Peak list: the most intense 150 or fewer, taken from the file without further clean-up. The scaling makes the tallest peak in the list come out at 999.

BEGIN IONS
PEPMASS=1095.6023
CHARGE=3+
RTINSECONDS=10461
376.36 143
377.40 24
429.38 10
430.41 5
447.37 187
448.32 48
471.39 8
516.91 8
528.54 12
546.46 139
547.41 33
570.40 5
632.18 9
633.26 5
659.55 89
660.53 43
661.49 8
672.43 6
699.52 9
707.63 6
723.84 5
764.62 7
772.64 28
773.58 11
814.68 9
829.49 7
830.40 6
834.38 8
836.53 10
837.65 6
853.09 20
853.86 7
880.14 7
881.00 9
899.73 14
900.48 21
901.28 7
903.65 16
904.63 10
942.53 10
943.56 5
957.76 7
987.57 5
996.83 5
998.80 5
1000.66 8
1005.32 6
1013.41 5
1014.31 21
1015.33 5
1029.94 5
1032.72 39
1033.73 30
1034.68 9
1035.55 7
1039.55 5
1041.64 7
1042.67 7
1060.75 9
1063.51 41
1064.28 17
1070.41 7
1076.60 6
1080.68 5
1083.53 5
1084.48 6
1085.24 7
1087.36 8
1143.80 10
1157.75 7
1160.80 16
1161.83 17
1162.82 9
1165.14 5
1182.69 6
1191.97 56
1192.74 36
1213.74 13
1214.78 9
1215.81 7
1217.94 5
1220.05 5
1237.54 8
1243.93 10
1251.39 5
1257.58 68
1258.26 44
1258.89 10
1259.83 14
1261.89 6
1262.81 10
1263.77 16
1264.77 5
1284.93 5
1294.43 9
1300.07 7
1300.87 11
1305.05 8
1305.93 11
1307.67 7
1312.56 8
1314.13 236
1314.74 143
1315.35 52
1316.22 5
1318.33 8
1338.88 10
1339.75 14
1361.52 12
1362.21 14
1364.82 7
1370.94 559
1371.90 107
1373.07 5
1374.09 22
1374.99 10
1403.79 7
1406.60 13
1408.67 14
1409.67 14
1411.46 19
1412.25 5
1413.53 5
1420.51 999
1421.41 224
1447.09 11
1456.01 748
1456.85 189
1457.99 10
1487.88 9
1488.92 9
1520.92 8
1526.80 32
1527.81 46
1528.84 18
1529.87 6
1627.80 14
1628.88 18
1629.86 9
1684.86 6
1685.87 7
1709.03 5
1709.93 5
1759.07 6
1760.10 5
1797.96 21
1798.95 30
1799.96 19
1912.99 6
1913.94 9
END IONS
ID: (+229.16)-LQVEHPVTEC(+47.98)ITGLDLVQEMILVAK(+229.16) - 80%
Observed mass: 3283.785 Da
Interpreted peaks:
ion	m/z
b21++	1314.13
y2+	447.37
y1+	376.36
y3+	546.46
y4+	659.55
b19++	1191.97
y2+ M+1	448.32
y4+ M+1	660.53
y3+ M+1	547.41
b11+	1526.80
y5+	772.64
y1+ M+1	377.40
b14+	1797.96
y5+ M+1	773.58

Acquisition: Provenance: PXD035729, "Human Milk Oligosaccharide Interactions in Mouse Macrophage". The sample was taken from Mus musculus. Recorded for this sample: strain: RAW 264.7; material: macrophage cells; extract: streptavidin enrichment of probe-crosslinked proteins. The digesting enzyme was trypsin. The fragments were produced by CID. Fragment m/z values are accurate only to about 0.5.